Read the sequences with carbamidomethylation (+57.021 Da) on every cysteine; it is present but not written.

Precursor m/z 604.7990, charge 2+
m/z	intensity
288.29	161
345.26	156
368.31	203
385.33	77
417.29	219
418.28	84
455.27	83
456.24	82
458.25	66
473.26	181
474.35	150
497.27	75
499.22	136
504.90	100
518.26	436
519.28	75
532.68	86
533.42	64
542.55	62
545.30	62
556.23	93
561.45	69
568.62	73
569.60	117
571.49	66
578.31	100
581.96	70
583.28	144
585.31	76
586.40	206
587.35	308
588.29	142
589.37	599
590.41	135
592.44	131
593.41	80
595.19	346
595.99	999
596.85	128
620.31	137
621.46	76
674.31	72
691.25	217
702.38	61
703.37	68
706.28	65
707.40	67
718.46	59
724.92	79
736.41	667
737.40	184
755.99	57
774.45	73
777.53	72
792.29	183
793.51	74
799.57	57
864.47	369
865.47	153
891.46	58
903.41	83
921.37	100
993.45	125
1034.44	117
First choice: SGAEQFATEIR
P(correct): 0.99
Competing matches: n/a
Modifications: none
Molecular formula: C51H81N15O19
Mass error: +0.1 ppm
Explained intensity: 61%
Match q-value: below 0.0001
Marked peaks:
288.29  y2
417.29  y3
518.26  y4
589.37  y5
736.41  y6
864.47  y7
993.45  y8
497.27  y8^2
561.45  y10^2
345.26  b4
473.26  b5
620.31  b6
691.25  b7
792.29  b8
921.37  b9
1034.44  b10
571.49  y5-H2O
718.46  y6-H2O
455.27  b5-H2O
674.31  b7-NH3
774.45  b8-H2O
903.41  b9-H2O
595.99  precursor-H2O^2
418.28  y3 iso1
519.28  y4 iso1
590.41  y5 iso1
737.40  y6 iso1
865.47  y7 iso1

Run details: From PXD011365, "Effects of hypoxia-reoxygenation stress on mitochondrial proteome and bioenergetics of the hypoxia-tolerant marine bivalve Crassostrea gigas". In terms of species, the sample is from Magallana gigas. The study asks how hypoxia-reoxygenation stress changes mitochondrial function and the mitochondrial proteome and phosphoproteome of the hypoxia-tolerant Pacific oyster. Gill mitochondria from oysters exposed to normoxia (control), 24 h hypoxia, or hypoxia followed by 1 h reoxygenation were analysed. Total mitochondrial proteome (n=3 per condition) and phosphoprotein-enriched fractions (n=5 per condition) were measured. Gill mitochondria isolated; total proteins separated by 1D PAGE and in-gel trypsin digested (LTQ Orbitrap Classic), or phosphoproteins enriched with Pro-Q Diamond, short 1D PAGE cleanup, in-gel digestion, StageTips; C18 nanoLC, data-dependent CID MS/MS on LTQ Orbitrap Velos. The peptides come from proteins digested with trypsin. Precursor fragmentation: CID. Fragments were measured at unit resolution, so match them within 0.5 m/z.